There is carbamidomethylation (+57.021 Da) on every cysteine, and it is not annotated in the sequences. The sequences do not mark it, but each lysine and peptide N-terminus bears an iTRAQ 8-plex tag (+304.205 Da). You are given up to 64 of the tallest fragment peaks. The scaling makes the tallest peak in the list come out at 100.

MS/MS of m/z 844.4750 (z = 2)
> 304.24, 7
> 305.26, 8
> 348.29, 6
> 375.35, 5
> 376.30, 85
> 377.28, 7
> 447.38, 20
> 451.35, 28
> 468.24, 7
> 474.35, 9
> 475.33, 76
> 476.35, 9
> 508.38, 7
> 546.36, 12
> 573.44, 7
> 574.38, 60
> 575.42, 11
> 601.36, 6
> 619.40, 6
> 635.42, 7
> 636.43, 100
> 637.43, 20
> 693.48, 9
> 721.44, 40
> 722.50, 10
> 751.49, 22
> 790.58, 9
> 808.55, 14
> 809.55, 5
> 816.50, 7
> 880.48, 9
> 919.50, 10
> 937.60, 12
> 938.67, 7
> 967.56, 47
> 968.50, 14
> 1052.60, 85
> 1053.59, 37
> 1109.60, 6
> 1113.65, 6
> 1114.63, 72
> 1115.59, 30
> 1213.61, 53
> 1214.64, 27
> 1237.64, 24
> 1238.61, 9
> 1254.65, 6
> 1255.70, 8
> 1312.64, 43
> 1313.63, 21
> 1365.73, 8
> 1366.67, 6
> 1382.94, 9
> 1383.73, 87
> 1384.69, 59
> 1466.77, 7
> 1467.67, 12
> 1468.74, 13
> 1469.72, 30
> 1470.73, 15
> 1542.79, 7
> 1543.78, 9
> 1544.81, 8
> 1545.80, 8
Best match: AVVFSEDGQK
Estimated confidence: 99%
Modified residues: only the fixed ones
Error: -2.8 ppm
Explained intensity: 74%
Backbone bonds with an ion: 9 of 9
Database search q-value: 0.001
Precursor neutral mass: 1686.935 Da
Residues whose order the peaks leave open: none
Ions assigned:
636.43  y3
376.30  b1
1052.60  b7
475.33  b2
1114.63  y7
574.38  b3
1213.61  y8
967.56  y6
1312.64  y9
721.44  b4
1053.59  b7 13C
1115.59  y7 13C
451.35  y1
1214.64  y8 13C
1237.64  b9
751.49  y4
1313.63  y9 13C
637.43  y3 13C
447.38  a2
808.55  b5
968.50  y6 13C
937.60  b6
546.36  a3
575.42  b3 13C
919.50  b6-H2O
722.50  b4 13C
693.48  a4
1238.61  b9 13C
476.35  b2 13C
790.58  b5-H2O
880.48  y5
938.67  b6 13C
377.28  b1 13C
1109.60  b8
619.40  y3-NH3
348.29  a1
809.55  b5 13C

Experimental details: organism=Rattus rattus. Experimental condition: material: INS-1E insulinoma cells; strain: INS-1E. Enzyme used for proteolysis: trypsin. Fragment spectra were generated by CID and measured on LTQ Orbitrap Velos. Low-resolution MS/MS; allow 0.5 m/z on fragment masses.